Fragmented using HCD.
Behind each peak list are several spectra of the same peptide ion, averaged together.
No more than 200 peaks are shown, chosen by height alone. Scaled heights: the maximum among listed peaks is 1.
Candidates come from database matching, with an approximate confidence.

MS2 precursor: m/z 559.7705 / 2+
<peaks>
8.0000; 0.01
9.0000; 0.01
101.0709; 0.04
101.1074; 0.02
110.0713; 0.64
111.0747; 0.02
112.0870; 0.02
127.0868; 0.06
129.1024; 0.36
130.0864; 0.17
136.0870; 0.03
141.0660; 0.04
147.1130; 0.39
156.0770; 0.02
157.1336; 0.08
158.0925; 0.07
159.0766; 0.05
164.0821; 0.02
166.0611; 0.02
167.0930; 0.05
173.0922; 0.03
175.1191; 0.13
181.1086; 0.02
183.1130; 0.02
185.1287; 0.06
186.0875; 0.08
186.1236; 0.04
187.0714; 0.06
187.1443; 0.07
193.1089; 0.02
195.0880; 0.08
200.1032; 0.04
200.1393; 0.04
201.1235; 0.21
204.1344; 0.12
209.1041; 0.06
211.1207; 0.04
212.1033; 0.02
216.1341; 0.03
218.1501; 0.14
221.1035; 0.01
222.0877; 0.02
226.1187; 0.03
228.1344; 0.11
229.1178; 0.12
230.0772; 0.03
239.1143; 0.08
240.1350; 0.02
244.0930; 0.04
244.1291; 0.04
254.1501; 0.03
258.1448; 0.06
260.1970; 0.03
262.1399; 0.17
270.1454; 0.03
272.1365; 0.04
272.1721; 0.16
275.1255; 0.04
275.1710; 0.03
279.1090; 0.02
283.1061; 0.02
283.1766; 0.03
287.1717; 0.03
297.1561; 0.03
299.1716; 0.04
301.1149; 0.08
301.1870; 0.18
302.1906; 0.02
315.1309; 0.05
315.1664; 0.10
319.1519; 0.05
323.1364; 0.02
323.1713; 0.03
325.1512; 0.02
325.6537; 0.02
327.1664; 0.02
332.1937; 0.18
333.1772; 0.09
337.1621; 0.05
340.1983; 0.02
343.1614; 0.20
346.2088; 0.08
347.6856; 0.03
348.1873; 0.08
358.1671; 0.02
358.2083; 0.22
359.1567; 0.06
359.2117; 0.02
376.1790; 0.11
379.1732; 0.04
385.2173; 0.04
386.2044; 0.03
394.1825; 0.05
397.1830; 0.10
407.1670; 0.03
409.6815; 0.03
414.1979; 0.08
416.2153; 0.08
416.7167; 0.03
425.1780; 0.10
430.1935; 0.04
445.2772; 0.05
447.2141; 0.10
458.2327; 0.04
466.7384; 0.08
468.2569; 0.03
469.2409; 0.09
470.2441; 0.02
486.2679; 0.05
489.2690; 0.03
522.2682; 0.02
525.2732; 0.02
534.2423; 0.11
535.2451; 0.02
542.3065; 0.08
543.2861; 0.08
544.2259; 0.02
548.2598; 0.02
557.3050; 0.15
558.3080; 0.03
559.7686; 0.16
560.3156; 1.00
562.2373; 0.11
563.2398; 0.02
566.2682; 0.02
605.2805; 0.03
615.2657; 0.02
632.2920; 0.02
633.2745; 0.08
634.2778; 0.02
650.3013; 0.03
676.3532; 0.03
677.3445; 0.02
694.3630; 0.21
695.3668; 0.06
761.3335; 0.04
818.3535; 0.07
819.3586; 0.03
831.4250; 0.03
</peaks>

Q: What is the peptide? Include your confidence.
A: ADTHHAQGPGK
Probability correct: 0.99

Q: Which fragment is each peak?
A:
m/z 101.0709: imm. Q
m/z 101.1074: imm. K
m/z 110.0713: imm. H
m/z 111.0747: imm. H M+1
m/z 129.1024: y1-H2O
m/z 130.0864: y1-NH3
m/z 147.1130: y1
m/z 159.0766: a2
m/z 186.1236: y2-H2O
m/z 187.0714: b2
m/z 204.1344: y2
m/z 212.1033: int. GPG
m/z 283.1766: y3-H2O
m/z 301.1870: y3
m/z 302.1906: y3 M+1
m/z 337.1621: int. HAQ
m/z 340.1983: y4-H2O
m/z 347.6856: y7²⁺
m/z 358.1671: int. THH-H2O
m/z 358.2083: y4
m/z 359.2117: y4 M+1
m/z 376.1790: int. THH
m/z 394.1825: int. HAQG
m/z 397.1830: a4
m/z 407.1670: b4-H2O
m/z 409.6815: b8²⁺
m/z 416.2153: y8²⁺
m/z 416.7167: y8²⁺ M+1
m/z 425.1780: b4
m/z 447.2141: int. THHA
m/z 466.7384: y9²⁺
m/z 469.2409: y5-NH3
m/z 470.2441: y5-NH3 M+1
m/z 486.2679: y5
m/z 534.2423: a5
m/z 535.2451: a5 M+1
m/z 544.2259: b5-H2O
m/z 557.3050: y6
m/z 558.3080: y6 M+1
m/z 559.7686: parent²⁺
m/z 562.2373: b5
m/z 563.2398: b5 M+1
m/z 605.2805: a6
m/z 615.2657: b6-H2O
m/z 633.2745: b6
m/z 634.2778: b6 M+1
m/z 694.3630: y7
m/z 695.3668: y7 M+1
m/z 761.3335: b7
m/z 818.3535: b8
m/z 819.3586: b8 M+1
m/z 831.4250: y8

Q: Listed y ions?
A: y1, y2, y3, y4, y5, y6, y7, y8 and y9.